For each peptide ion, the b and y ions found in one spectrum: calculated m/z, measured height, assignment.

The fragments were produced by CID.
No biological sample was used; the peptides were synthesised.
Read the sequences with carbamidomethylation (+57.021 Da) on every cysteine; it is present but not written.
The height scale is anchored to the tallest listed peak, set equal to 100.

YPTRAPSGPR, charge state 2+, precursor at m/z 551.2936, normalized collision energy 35
175.119 = 15 y1
257.143 = 2 y5++
261.123 = 10 b2
272.172 = 9 y2
295.158 = 3 b5++
329.193 = 11 y3
343.685 = 3 b6++
362.171 = 9 b3
370.712 = 25 y7++
387.201 = 3 b7++
415.711 = 3 b8++
416.225 = 7 y4
421.236 = 27 y8++
464.238 = 9 b9++
469.762 = 28 y9++
513.278 = 88 y5
518.272 = 73 b4
584.315 = 100 y6
589.309 = 23 b5
686.362 = 12 b6
740.416 = 5 y7
773.394 = 18 b7
830.416 = 43 b8
841.464 = 6 y8
927.468 = 30 b9
938.517 = 3 y9

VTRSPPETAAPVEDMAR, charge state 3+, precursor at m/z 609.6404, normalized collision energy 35
175.119 = 2 y1
179.116 = 1 b3++
189.102 = 1 y3++
201.123 = 3 b2
246.156 = 4 y2
271.158 = 1 b5++
311.137 = 3 y5++
319.685 = 1 b6++
357.224 = 5 b3
360.671 = 2 y6++
377.197 = 3 y3
384.206 = 5 b7++
409.197 = 79 y7++
434.730 = 5 b8++
444.257 = 17 b4
444.716 = 17 y8++
470.248 = 42 b9++
480.234 = 11 y9++
492.223 = 7 y4
505.767 = 100 b10++
541.309 = 4 b5
554.293 = 8 b11++
595.280 = 14 y11++
621.266 = 10 y5
638.362 = 2 b6
643.806 = 5 y12++
668.349 = 9 b13++
692.332 = 7 y13++
720.334 = 6 y6
725.862 = 11 b14++
767.405 = 4 b7
791.383 = 12 b15++
813.899 = 15 y15++
817.387 = 93 y7
826.901 = 4 b16++
864.423 = 3 y16++
868.452 = 4 b8
888.424 = 11 y8
939.489 = 7 b9
959.461 = 5 y9
1010.527 = 21 b10
1060.509 = 1 y10
1107.579 = 1 b11
1206.648 = 1 b12
1383.657 = 1 y13

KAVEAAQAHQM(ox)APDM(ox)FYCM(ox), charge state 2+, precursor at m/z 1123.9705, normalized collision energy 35
326.084 = 5 y2
428.250 = 7 b4
489.147 = 15 y3
499.287 = 6 b5
570.325 = 14 b6
591.290 = 1 b11++
626.809 = 1 b12++
636.216 = 13 y4
675.335 = 2 b13++
698.383 = 16 b7
769.420 = 24 b8
775.283 = 2 y12++
783.251 = 29 y5
806.366 = 7 b15++
839.312 = 3 y13++
874.830 = 2 y14++
879.901 = 12 b16++
898.278 = 6 y6
906.479 = 48 b9
910.349 = 3 y15++
961.432 = 60 b17++
974.870 = 4 y16++
995.331 = 100 y7
1024.404 = 6 y17++
1034.538 = 33 b10
1041.448 = 88 b18++
1059.923 = 85 y18++
1066.368 = 36 y8